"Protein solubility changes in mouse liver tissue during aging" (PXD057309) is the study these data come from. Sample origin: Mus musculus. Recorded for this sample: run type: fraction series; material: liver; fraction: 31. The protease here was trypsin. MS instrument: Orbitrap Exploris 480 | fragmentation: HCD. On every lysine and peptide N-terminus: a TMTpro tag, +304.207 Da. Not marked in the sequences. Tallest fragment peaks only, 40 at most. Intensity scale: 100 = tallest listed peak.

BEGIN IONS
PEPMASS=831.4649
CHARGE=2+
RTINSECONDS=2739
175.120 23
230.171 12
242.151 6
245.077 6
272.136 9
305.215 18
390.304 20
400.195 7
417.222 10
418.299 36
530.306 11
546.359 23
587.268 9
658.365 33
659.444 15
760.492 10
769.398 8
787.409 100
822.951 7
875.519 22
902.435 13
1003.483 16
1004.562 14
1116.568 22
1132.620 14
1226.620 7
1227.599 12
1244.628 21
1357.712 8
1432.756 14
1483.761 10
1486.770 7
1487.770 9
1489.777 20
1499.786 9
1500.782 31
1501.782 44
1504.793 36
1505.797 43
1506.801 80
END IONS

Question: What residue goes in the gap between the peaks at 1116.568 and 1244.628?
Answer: Measured gap 128.060 versus residue mass 128.059: a match to glutamine (Q).

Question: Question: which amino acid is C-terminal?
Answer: Residue: arginine (R).

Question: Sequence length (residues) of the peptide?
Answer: 11 residues in total.

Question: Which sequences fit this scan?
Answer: LQLTDEQLQNR (prob. 99%)

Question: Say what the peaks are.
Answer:
175.120,y1 +R
417.222,y3 +QN
530.306,y4 +L
658.365,y5 +Q
787.409,y6 +E
902.435,y7 +D
1003.483,y8 +T
1116.568,y9 +L
1244.628,y10 +Q
418.299,b1 +L
546.359,b2 +Q
659.444,b3 +L
760.492,b4 +T
875.519,b5 +D
1004.562,b6 +E
1132.620,b7 +Q
272.136,y2-NH3
400.195,y3-NH3
769.398,y6-H2O
1226.620,y10-H2O
1227.599,y10-NH3
390.304,a1
822.951,prec-NH3++
242.151,internal QL
245.077,internal DE
305.215,tag ion

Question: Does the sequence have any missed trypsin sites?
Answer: None.